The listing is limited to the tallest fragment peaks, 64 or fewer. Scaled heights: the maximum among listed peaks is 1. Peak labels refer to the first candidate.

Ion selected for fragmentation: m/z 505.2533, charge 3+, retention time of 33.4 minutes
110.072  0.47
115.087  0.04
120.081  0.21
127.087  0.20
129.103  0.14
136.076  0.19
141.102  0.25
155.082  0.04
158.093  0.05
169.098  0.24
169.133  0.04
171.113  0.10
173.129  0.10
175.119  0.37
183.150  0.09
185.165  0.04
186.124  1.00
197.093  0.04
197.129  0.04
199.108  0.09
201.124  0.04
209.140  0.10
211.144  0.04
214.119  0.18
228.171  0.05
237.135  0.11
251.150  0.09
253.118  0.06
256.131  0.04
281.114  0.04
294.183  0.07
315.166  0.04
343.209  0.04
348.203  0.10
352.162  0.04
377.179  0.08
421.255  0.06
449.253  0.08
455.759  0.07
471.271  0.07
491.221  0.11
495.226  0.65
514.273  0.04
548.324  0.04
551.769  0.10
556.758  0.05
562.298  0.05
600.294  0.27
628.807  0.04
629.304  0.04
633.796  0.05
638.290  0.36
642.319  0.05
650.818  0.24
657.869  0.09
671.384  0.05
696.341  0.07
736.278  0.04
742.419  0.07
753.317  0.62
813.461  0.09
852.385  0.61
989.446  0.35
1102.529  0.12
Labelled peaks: 186.124 -> a2, 495.226 -> y8^2+, 753.317 -> y6, 852.385 -> y7, 110.072 -> Imm-H, 175.119 -> y1, 638.290 -> y5, 989.446 -> y8, 600.294 -> y10^2+, 650.818 -> y11^2+, 120.081 -> Imm-F, 214.119 -> b2, 1102.529 -> y9, 237.135 -> internal HV, 491.221 -> y4, 171.113 -> internal TP-CO, 348.203 -> internal PLH, 173.129 -> internal VT-CO, 209.140 -> internal HV-CO, 551.769 -> y9^2+, 251.150 -> internal LH, 199.108 -> internal TP, 183.150 -> internal PL-CO, 449.253 -> internal TPLH, 377.179 -> y3, 562.298 -> internal PLHVD, 158.093 -> y1-NH3, 201.124 -> internal VT, 197.093 -> b2-NH3, 352.162 -> internal HVD, 315.166 -> b3, 211.144 -> internal PL
Putative IDs:
1. NVTPLHVDFNSDR (prob. 0.99)
Calculated mass: 1512.7321 Da
Matched intensity: 74%

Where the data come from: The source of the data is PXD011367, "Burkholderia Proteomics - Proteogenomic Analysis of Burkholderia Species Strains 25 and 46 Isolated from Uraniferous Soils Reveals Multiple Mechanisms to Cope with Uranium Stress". Species sampled: Burkholderia sp. H5.7(2011). The peptides come from proteins digested with trypsin. Instrument | Q Exactive.